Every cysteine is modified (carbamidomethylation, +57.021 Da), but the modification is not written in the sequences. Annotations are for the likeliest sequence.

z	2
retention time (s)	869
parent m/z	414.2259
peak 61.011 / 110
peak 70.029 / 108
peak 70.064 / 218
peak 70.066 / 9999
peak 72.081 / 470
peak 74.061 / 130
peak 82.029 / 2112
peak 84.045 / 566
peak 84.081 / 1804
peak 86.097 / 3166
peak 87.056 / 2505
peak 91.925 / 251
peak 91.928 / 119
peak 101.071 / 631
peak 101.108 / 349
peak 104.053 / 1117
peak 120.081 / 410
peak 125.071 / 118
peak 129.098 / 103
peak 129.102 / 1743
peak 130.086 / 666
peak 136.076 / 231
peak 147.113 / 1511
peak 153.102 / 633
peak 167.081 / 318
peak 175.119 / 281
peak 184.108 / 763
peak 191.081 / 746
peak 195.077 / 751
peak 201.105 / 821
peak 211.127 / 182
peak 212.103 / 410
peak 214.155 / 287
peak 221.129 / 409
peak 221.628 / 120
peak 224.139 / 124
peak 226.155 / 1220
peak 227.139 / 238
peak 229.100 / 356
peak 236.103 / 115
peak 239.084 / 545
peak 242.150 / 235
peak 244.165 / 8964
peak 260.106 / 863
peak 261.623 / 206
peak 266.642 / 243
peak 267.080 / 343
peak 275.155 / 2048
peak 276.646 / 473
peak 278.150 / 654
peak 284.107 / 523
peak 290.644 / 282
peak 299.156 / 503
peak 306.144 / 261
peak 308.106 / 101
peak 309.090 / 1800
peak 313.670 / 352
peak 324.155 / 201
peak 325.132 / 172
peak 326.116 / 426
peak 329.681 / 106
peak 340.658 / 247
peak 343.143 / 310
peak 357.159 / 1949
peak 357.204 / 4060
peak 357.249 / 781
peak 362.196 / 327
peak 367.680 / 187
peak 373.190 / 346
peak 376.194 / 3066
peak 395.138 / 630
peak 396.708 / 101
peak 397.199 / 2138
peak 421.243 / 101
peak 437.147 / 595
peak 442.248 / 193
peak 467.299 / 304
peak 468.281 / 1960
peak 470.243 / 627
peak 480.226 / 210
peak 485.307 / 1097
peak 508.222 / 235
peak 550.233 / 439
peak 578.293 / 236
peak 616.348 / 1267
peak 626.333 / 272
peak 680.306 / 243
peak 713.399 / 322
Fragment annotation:
147.113 → y1
244.165 → y2
357.249 → y3
485.307 → y4
616.348 → y5
713.399 → y6
357.204 → y6(2+)
212.103 → b2
343.143 → b3
129.102 → y1-H2O
130.086 → y1-NH3
226.155 → y2-H2O
227.139 → y2-NH3
467.299 → y4-H2O
468.281 → y4-NH3
195.077 → b2-NH3
325.132 → b3-H2O
326.116 → b3-NH3
87.056 → a1
184.108 → a2
201.105 → int(PM-CO)
214.155 → int(QI-CO)
229.100 → int(PM)
242.150 → int(QI)
260.106 → int(MQ)
357.159 → int(PMQ)
373.190 → int(MQI)
470.243 → int(PMQI)
70.066 → imm(P)
84.045 → imm(Q-NH3)
84.081 → imm(K-NH3)
86.097 → imm(L/I)
101.071 → imm(Q)
101.108 → imm(K)
104.053 → imm(M)
Peptide candidates:
- NPMQIPK - 0.99
Chemical formula: C36H62N10O10S | Calculated monoisotopic mass: 826.4371 Da | Error: +0.2 ppm | Backbone bonds with an ion: 6 of 6 | Protein: Large ribosomal subunit protein uL5 (rplE, L7VVJ5) | Protein positions: 24-30 | Taxon: Thermoclostridium stercorarium | Precursor neutral mass: 826.437 Da | Order not fixed by the main ion series: none

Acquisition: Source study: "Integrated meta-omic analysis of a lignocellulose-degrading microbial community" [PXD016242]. Sample details: organism: SEM1b microbial consortium (Ruminiclostridium thermocellum, Coprothermobacter proteolyticus, Methanothermobacter thermautotrophicus and others); material: cells from culture; medium: spruce cellulose medium; time: 13 h. Protease used: trypsin. Run on Q Exactive, fragmented with HCD.